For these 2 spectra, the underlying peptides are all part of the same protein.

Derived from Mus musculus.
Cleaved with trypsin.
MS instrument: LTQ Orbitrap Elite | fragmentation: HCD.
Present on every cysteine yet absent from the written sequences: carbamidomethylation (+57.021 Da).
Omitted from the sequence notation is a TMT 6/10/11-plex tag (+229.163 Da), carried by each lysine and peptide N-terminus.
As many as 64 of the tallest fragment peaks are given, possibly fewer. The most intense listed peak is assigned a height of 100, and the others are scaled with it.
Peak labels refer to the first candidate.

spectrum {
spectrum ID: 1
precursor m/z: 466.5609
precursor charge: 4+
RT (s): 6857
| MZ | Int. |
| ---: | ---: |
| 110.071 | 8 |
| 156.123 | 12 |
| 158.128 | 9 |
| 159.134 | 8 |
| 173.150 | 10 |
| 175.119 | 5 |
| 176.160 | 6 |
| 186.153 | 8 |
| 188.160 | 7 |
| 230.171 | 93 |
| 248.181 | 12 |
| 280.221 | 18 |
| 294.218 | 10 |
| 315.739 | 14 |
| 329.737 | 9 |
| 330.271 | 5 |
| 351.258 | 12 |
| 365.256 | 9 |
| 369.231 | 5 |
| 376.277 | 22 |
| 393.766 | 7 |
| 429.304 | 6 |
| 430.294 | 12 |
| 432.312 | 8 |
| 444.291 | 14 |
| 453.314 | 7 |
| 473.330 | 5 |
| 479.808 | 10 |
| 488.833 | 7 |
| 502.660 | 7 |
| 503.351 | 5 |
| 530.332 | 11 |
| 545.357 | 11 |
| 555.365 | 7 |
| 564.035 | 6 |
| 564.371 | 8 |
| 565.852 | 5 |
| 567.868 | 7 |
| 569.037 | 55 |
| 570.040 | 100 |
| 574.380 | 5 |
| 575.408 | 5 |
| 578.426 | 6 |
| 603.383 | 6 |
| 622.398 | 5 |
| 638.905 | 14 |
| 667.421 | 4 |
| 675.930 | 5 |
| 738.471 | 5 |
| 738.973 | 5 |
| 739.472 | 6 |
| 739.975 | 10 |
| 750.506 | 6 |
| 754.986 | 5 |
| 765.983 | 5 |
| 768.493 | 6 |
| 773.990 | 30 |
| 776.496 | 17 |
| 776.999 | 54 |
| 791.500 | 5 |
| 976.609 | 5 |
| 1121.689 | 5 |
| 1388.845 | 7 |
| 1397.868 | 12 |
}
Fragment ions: intact tag 230.171, b1^2 294.218, b2^2 329.737, b3^2 365.256, y1 376.277, b4^2 393.766, b5^2 444.291, y4^2 453.314, b6^2 479.808, y5^2 488.833, b7^2 530.332, b8^2 565.852, y7^2 567.868, y8^2 603.383, y9^2 638.905
Best match: KAAGTATAKK
Confidence in the match: 99%

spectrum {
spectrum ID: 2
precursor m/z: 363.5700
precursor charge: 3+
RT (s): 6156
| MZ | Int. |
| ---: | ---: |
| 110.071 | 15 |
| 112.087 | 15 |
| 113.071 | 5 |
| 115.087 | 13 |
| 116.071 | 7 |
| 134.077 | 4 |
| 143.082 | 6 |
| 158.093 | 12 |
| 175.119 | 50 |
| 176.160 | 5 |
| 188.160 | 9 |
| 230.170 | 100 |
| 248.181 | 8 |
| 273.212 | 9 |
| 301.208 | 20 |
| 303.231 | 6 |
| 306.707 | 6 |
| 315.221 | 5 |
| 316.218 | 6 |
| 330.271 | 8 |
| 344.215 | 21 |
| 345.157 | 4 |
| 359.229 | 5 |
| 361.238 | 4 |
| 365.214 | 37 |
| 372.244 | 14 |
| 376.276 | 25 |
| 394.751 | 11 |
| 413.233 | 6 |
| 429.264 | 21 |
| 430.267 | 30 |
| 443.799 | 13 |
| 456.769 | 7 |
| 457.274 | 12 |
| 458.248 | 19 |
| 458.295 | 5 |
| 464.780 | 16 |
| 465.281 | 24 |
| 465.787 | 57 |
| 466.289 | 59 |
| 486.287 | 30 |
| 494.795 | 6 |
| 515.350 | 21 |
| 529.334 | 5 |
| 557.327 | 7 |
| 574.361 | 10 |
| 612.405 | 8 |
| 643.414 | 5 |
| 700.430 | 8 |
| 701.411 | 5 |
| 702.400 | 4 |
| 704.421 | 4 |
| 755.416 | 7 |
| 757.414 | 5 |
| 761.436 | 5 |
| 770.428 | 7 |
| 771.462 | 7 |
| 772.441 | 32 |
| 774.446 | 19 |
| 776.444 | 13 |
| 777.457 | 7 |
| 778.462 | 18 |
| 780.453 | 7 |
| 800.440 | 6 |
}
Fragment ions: imm. R-NH3 112.087, y1-NH3 158.093, y1 175.119, intact tag 230.170, a1 273.212, b1 301.208, y5^2 359.229, b2 372.244, y6^2 394.751, b3 429.264, a4 458.295, b4 486.287, y2-NH3 515.350, b5 557.327, y4-NH3 643.414, y5-NH3 700.430, y6-NH3 771.462
Best match: AAGGAKR
Confidence in the match: 99%

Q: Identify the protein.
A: Histone H1.4 (H1-4, P43274).

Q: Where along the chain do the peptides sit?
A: AAGGAKR (27-33), KAAGTATAKK (140-149).

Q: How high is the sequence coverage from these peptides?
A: Out of 219 residues, 17; that is 8%.